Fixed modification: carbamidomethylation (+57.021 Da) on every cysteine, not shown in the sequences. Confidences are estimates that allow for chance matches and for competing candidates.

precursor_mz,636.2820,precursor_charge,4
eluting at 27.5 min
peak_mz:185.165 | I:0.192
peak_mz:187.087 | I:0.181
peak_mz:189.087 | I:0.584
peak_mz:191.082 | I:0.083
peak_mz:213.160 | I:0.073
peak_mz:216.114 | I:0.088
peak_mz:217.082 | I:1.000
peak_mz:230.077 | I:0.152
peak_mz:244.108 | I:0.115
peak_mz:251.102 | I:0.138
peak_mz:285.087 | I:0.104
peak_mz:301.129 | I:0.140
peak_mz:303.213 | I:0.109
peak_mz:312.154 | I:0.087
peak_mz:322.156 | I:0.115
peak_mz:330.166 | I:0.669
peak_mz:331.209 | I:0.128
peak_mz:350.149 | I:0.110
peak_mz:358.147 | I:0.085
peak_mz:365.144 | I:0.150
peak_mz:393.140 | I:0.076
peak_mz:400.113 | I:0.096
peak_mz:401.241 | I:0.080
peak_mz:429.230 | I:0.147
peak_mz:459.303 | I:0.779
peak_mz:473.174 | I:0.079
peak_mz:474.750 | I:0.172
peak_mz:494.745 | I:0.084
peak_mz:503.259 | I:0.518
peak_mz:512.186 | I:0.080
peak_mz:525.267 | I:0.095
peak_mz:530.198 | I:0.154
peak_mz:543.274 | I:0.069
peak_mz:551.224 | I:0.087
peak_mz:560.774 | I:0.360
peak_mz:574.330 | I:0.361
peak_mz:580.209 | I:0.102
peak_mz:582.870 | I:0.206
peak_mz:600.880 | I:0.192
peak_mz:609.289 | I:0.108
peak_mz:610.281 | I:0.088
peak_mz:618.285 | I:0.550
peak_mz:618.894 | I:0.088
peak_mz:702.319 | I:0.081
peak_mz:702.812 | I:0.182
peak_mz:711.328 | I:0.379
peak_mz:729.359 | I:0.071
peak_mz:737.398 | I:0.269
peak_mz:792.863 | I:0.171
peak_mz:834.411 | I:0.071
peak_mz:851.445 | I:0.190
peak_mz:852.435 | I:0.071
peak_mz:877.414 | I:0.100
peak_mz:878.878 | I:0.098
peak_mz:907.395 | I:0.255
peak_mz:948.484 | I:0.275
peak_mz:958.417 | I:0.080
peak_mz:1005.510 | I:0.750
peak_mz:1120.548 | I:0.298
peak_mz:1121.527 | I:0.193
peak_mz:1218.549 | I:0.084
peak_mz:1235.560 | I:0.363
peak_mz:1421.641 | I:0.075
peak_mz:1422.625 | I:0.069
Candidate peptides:
1. SELVGGWGGDYWDDGPNYDGVRK	0.90
Mods: none; Molecular formula: C113H156N30O38; Monoisotopic mass: 2541.1197 Da; Matched intensity: 81%; Bond coverage: 17 of 22; Measured neutral mass: 2541.099 Da
Fragment assignments:
185.165,internal LV-CO
189.087,a2
213.160,internal LV
216.114,internal GW-CO
217.082,b2
230.077,internal GGD
244.108,internal GW
301.129,internal GGW
303.213,y2
312.154,b3-H2O
322.156,internal YW-CO
330.166,b3
350.149,internal YW
393.140,internal NYD
401.241,a4
429.230,b4
459.303,y4
474.750,y8++
494.745,y9-NH3++
503.259,y9++
525.267,b6-H2O
543.274,b6
560.774,y10++
574.330,y5
609.289,y11-H2O++
618.285,y11++
702.319,y12-H2O++
702.812,y12-NH3++
711.328,y12++
729.359,b7
737.398,y6
792.863,y13++
834.411,y7-NH3
851.445,y7
878.878,y15++
907.395,y16++
948.484,y8
958.417,b10
1005.510,y9
1120.548,y10
1218.549,y11-NH3
1235.560,y11
1421.641,y12

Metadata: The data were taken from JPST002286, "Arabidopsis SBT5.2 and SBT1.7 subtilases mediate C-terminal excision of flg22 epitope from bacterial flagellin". Sample conditions: organism: Arabidopsis thaliana; strain: Columbia; material: native 2D gel piece of submerged culture medium; genotype: wild type; medium: B5 liquid medium with 1% sucrose; extract: in-gel Lys-C/trypsin digest. Enzyme used for proteolysis: trypsin. Instrument and fragmentation method: Q Exactive, HCD.